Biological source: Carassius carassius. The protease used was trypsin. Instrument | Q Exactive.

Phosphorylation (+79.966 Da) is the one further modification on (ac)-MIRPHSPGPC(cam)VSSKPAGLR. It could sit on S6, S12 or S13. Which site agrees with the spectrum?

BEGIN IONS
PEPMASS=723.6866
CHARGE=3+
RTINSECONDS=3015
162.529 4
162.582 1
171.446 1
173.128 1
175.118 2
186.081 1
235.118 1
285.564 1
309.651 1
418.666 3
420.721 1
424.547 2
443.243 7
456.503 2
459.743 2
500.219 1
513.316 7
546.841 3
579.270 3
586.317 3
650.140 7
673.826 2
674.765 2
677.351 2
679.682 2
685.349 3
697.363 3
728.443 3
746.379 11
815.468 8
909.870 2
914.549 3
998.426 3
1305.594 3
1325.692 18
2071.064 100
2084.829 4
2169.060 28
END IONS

Compatible with y8 at 815.468, b8 at 998.426 and y13 at 1325.692: S6. Not compatible: S12. Putting the modification on S6 matches y8 at 815.468, b8 at 998.426 and y13 at 1325.692; putting it on S13 does not. The modification is on S6: (ac)-MIRPHS(ph)PGPC(cam)VSSKPAGLR.

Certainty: almost certain, 99%
Explained peaks:
y1	175.118
b3	443.243
y5	513.316
b10-H3PO4++	579.270
y11++	586.317
b5	677.351
y7	728.443
b6-H3PO4	746.379
y8	815.468
y9	914.549
b8	998.426
y13	1325.692